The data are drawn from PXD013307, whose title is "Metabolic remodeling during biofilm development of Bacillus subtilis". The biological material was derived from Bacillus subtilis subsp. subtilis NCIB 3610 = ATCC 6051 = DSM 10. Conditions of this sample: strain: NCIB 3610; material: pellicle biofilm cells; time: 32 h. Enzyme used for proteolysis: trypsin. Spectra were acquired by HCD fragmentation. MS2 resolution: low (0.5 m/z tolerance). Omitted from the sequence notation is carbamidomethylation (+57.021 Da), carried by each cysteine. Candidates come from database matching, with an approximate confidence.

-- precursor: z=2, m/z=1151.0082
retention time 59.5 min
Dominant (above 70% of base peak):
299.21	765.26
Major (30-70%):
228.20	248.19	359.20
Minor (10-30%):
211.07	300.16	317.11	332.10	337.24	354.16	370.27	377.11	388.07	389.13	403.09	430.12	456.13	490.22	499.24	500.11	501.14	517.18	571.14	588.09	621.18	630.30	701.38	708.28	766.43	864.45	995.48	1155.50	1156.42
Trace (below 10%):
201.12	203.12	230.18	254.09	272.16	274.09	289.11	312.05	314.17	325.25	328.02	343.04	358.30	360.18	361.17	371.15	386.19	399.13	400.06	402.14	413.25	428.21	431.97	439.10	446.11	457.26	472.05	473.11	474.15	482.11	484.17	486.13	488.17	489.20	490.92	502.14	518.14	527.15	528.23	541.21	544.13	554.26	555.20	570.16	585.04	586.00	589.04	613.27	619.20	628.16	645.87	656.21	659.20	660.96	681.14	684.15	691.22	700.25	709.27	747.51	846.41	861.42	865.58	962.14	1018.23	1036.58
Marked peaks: 211.07 -> b2-NH3, 228.20 -> b2, 230.18 -> y2-H2O, 248.19 -> y2, 299.21 -> b3, 359.20 -> y3-H2O, 360.18 -> y3-H2O+i, 377.11 -> y3, 402.14 -> a4, 413.25 -> b4-NH3, 430.12 -> b4, 473.11 -> a5 or y4-NH3, 484.17 -> b5-NH3, 490.22 -> y4, 501.14 -> b5, 502.14 -> b5+i, 613.27 -> b6-NH3, 621.18 -> y5, 630.30 -> b6, 684.15 -> b7-NH3, 691.22 -> y6-NH3, 701.38 -> b7, 708.28 -> y6, 709.27 -> y6+i, 765.26 -> y7, 766.43 -> y7+i, 846.41 -> y8-H2O, 861.42 -> b8, 864.45 -> y8, 865.58 -> y8+i, 995.48 -> y9, 1155.50 -> y10, 1156.42 -> y10+i
Plausible peptides: {"INAMAEACGVECMVGSMIETK": 0.99}
Mods: only the fixed ones
Formula: C92H157N25O33S5
Intensity explained: 54%
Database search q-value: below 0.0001
Taxon: Bacillus subtilis
Neutral mass: 2300.002 Da
Order not shown by the fragments: I1-N2, G9-E11, T20-K21